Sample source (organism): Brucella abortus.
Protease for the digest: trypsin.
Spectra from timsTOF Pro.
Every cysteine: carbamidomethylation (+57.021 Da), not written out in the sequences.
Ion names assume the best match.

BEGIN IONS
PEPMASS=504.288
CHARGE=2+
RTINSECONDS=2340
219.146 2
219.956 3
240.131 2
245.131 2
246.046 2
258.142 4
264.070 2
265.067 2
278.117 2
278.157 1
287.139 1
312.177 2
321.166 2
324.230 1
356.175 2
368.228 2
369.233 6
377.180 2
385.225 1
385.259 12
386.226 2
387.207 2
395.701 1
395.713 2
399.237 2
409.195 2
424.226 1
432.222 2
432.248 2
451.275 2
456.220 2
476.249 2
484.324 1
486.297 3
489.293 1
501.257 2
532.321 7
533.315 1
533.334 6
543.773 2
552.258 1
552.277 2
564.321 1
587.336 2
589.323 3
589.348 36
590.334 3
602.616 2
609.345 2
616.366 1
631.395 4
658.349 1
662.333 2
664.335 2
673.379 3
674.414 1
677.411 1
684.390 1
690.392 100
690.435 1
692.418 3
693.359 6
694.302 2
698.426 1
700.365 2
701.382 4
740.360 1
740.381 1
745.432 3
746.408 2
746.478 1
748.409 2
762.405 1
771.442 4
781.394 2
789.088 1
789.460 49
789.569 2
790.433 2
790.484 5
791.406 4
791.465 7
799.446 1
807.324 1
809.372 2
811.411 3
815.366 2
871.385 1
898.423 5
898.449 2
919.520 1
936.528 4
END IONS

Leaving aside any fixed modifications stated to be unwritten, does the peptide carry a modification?
No, there is none to report.

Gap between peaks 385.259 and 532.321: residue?
The match is phenylalanine (F): gap 147.062, residue mass 147.068.

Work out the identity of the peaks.
385.259 -> y3 +PIR, 532.321 -> y4 +F, 589.348 -> y5 +G, 690.392 -> y6 +T, 789.460 -> y7 +V, 936.528 -> y8 +F, 476.249 -> b5, 368.228 -> y3-NH3, 771.442 -> y7-H2O, 386.226 -> y7-H2O^2+

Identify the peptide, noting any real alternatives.
AFVTGFPIR - very strong